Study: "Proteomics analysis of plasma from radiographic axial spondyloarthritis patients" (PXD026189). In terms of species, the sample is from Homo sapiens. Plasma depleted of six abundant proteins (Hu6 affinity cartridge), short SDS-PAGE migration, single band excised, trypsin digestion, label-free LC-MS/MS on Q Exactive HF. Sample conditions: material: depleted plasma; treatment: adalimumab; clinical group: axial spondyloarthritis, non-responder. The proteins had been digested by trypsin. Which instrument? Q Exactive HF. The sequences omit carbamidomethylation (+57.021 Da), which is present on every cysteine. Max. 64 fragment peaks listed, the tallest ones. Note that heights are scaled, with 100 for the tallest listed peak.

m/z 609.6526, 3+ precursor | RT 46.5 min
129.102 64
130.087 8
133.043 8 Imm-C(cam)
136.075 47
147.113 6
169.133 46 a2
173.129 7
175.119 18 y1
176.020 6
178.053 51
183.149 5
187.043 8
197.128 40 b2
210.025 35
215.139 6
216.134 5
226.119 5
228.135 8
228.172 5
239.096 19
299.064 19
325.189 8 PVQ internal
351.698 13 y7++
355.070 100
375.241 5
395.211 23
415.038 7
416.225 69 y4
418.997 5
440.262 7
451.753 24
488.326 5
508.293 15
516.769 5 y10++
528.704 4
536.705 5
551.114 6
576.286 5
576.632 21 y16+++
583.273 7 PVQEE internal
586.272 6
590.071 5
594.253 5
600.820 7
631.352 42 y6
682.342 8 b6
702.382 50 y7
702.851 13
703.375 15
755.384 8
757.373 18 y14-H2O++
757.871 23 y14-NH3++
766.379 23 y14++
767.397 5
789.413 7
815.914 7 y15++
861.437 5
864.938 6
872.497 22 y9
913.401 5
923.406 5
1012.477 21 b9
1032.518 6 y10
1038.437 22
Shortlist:
  VPVQEELCGLASKPGSR - 0.99
Mods: only the fixed ones; Chemical formula: C77H131N23O26S; Calculated mass: 1825.9356 Da; Backbone bonds with an ion: 11 of 16; Measured neutral mass: 1825.936 Da; Order taken from the database: Q4-E6, S12-K13, P14-S16